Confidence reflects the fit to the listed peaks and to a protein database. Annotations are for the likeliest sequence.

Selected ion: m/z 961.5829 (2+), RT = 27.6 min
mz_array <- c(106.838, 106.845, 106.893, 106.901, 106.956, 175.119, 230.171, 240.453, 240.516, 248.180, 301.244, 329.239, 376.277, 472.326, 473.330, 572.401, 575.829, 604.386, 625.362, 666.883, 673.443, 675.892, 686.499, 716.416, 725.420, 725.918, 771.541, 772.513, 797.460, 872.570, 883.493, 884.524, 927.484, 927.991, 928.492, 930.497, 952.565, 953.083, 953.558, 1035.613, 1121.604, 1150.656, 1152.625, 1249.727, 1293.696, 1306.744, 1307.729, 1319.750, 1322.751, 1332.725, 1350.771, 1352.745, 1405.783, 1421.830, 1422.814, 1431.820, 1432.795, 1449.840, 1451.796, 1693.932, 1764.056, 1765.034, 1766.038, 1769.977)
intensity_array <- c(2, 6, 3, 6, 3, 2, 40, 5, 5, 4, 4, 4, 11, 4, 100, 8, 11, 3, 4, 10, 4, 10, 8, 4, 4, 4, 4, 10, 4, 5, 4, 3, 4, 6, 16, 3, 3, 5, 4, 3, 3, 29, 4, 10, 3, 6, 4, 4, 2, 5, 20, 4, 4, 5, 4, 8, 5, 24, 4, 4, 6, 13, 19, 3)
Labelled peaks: 230.171 whole tag; 301.244 a1; 329.239 b1; 376.277 y1; 473.330 y2; 572.401 y3; 575.829 b6 2+; 625.362 b7 2+; 666.883 b8-H2O 2+; 673.443 y4; 675.892 b8 2+; 686.499 b2; 716.416 b9-H2O 2+; 725.420 b9 2+; 725.918 b9 2+ M+1; 772.513 y5; 797.460 y10 2+; 872.570 b4; 952.565 precursor-H2O 2+; 953.083 precursor-NH3 2+; 1035.613 b5; 1150.656 b6; 1249.727 b7; 1350.771 b8; 1431.820 b9-H2O; 1432.795 b9-NH3; 1449.840 b9
Rank 1: [TMT6plex]-VK[TMT6plex]GEYDVTVPK[TMT6plex], 0.99
Modifications: a TMT 6/10/11-plex tag on the N-terminus, a TMT 6/10/11-plex tag on K2 and a TMT 6/10/11-plex tag on K11; Chemical formula: C80[13C]12H151N16[15N]3O24; Error: +1.0 ppm; Explained intensity: 66%; Organism: Homo sapiens; Observed mass: 1921.151 Da

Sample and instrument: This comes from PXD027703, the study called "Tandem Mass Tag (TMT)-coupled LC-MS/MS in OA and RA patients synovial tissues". The sample was prepared from Homo sapiens. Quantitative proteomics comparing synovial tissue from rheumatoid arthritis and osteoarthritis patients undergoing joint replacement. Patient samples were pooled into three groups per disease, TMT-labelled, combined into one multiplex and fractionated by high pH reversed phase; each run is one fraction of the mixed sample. Sample conditions: run type: fraction series; material: synovial tissue; mixed groups: rheumatoid arthritis pools and osteoarthritis pools; extract: high pH reversed-phase peptide fraction. The digestion used trypsin. The spectra come from Q Exactive, and fragmentation was by HCD.